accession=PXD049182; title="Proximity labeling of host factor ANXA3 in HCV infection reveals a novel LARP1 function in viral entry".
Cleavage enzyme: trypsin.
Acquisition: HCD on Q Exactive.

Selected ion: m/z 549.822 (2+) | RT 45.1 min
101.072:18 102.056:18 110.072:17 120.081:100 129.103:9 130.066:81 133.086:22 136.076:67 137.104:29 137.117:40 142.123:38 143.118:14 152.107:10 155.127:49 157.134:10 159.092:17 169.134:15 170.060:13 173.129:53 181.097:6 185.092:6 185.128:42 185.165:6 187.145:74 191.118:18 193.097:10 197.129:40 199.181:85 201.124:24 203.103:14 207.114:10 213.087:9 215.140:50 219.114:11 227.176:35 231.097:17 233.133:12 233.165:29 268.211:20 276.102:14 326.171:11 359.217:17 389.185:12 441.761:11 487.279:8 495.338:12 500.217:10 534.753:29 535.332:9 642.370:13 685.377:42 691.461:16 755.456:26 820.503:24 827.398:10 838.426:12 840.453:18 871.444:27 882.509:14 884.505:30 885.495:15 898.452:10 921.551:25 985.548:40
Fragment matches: 187.15: a2 | 215.14: b2 | 155.13: y1 | 197.13: b2-H2O | 985.55: y8 | 137.12: y1-H2O | 884.51: y7 | 755.46: y6 | 921.55: y8-CH4SO | 820.50: y7-CH4SO | 268.21: y2 | 102.06: imm E | 101.07: imm Q | 691.46: y6-CH4SO | 642.37: y5 | 495.34: y4 | 389.19: internal-LM[+15.9949]Q | 326.17: b3-H2O
Top candidate: ITELM[+15.9949]QVLK[+8.0142] [99%]
Calculated mass: 1097.6246 Da | Intensity explained: 33% | Cleavages seen: 7 of 8 | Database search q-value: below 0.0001 | Protein match: ATP-binding cassette sub-family D member 3 (ABCD3, P28288) | Precursor neutral mass: 1097.629 Da | Order taken from the database: Q6-V7